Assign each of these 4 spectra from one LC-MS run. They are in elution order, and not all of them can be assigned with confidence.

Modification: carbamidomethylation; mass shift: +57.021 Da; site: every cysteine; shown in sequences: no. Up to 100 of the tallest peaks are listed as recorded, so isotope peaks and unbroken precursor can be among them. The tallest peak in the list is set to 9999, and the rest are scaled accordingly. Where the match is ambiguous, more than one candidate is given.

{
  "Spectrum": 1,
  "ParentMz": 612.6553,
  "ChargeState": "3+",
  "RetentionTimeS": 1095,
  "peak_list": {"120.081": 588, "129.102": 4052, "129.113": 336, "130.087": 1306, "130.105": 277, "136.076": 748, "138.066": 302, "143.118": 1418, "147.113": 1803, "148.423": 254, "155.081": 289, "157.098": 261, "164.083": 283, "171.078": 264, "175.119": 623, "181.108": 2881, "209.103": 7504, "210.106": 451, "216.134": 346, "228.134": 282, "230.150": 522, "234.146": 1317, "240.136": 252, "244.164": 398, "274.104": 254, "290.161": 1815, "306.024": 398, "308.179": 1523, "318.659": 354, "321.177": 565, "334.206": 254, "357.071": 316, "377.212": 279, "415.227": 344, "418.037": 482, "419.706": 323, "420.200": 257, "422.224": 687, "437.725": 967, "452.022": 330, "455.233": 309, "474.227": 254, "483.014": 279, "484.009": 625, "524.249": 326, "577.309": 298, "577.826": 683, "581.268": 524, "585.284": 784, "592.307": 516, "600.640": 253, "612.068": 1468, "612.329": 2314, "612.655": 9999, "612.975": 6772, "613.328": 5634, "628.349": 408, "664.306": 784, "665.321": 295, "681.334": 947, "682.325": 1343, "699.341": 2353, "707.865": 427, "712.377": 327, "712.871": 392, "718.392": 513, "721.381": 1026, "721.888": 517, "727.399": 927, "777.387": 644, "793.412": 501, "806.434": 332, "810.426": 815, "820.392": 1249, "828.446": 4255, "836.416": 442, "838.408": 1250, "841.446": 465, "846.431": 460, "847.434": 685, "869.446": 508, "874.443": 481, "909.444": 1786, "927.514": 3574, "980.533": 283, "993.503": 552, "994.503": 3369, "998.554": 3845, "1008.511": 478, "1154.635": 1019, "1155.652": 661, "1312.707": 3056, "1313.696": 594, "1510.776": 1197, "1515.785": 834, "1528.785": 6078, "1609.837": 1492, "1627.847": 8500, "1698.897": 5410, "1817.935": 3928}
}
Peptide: HAVSEGTKAVTK[+42.0106]YTSSK
Confidence: 0.75
Next best: HAVSEGTK[+42.0106]AVTKYTSSK, 0.10
The peaks do not settle the modification site.
Labelled peaks for the leading candidate:
147.11 y(1)
234.15 y(2)
321.18 y(3)
422.22 y(4)
585.28 y(5)
1154.64 y(10)
577.83 y(10)(2+)
628.35 y(11)(2+)
1312.71 y(12)
721.38 y(13)(2+)
1528.79 y(14)
1627.85 y(15)
1698.90 y(16)
209.10 b(2)
524.25 b(5)
581.27 b(6)
682.33 b(7)
810.43 b(8)
980.53 b(10)
707.87 b(13)(2+)
1515.79 b(14)
129.10 y(1)-H2O
130.09 y(1)-NH3
216.13 y(2)-H2O
712.38 y(13)-H2O(2+)
712.87 y(13)-NH3(2+)
1510.78 y(14)-H2O
1609.84 y(15)-H2O
841.45 y(16)-NH3(2+)
290.16 b(3)-H2O
664.31 b(7)-H2O
793.41 b(15)-NH3(2+)
836.42 b(16)-H2O(2+)
181.11 a(2)
612.66 parent(3+)
230.15 internal TK
274.10 internal SEG
136.08 immonium Y
143.12 immonium K(ac)
130.11 y(1)-H2O M+1
210.11 b(2) M+1
721.89 y(13)(2+) M+1

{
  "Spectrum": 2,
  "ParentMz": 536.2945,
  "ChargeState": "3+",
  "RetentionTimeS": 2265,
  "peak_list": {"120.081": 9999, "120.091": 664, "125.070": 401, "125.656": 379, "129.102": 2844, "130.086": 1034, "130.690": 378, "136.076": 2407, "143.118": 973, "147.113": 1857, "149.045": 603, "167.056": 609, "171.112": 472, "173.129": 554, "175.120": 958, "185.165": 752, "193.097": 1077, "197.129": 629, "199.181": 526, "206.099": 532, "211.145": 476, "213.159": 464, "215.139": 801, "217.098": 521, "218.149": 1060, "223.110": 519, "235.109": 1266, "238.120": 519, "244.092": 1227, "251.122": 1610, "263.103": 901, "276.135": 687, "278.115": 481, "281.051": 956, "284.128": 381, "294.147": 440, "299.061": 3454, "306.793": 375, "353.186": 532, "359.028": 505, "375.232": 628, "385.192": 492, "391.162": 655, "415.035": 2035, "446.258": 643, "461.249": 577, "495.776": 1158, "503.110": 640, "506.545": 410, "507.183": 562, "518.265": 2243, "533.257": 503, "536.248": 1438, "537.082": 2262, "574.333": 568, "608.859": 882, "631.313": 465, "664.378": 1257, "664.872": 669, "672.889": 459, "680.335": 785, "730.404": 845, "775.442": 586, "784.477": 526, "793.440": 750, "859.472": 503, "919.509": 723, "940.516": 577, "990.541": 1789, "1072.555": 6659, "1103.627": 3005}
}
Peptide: FDQLLAEEK[+14.0157]TISAK
Confidence: 0.60
Next best: FDQLLAE[+14.0157]EKTISAK, 0.15; FDQLLAEE[+14.0157]KTISAK, 0.15
The peaks do not settle the modification site.
From protein: Myosin-9 (MYH9, P35579); Location: 1446-1459
Labelled peaks for the leading candidate:
147.11 y(1)
218.15 y(2)
919.51 y(8)
990.54 y(9)
495.78 y(9)(2+)
1103.63 y(10)
608.86 y(11)(2+)
672.89 y(12)(2+)
730.40 y(13)(2+)
263.10 b(2)
391.16 b(3)
129.10 y(1)-H2O
130.09 y(1)-NH3
664.38 y(12)-NH3(2+)
235.11 a(2)
120.08 immonium F

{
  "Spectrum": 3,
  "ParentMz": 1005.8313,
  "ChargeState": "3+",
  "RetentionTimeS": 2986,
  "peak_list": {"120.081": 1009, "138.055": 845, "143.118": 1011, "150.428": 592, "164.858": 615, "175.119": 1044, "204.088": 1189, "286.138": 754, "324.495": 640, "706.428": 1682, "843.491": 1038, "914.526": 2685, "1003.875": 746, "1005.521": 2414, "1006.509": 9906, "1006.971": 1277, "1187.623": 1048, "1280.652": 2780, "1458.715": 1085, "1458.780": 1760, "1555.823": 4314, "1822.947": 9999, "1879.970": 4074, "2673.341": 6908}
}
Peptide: GLDGP[+15.9949]P[+15.9949]GPDGLQGPP[+15.9949]GPP[+15.9949]GTSSVAHGFLITR
Confidence: 0.30
Next best: none
Labelled peaks:
175.12 y(1)
706.43 y(6)
843.49 y(7)
914.53 y(8)
1458.78 y(14)
1555.82 y(15)
1822.95 y(18)
1879.97 y(19)
1280.65 y(26)(2+)
2673.34 y(27)
286.14 b(3)
143.12 a(2)
120.08 immonium F

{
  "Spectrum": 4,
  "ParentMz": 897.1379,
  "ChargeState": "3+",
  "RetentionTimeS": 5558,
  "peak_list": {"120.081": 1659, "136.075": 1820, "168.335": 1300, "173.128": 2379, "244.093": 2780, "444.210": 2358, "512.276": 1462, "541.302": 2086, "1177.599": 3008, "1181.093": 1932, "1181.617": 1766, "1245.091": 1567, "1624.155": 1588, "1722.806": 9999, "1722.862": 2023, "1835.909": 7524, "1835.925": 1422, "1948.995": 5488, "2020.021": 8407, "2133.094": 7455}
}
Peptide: SLQDIIAILGMDELSEEDK[+14.0157]LTVSR
Confidence: 0.25
Next best: SLQDIIAILGMDELSE[+14.0157]EDKLTVSR, 0.05; SLQDIIAILGMDELSEE[+14.0157]DKLTVSR, 0.05
The peaks do not settle the modification site.
Labelled peaks for the leading candidate:
1177.60 y(10)
1722.81 y(15)
1835.91 y(16)
1949.00 y(17)
2020.02 y(18)
2133.09 y(19)
1181.09 y(21)(2+)
444.21 b(4)
173.13 a(2)
244.09 internal QD

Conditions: The material is from Homo sapiens. The study compares the glomerular proteome of two forms of C3 glomerulopathy, dense deposit disease and C3 glomerulonephritis, to explain why deposits appear dense only in dense deposit disease. Glomeruli were laser-microdissected from kidney biopsies of patient cases and controls and analysed by label-free LC-MS/MS. Sample conditions: material: laser-microdissected glomeruli (FFPE kidney biopsy). The digest was prepared with trypsin.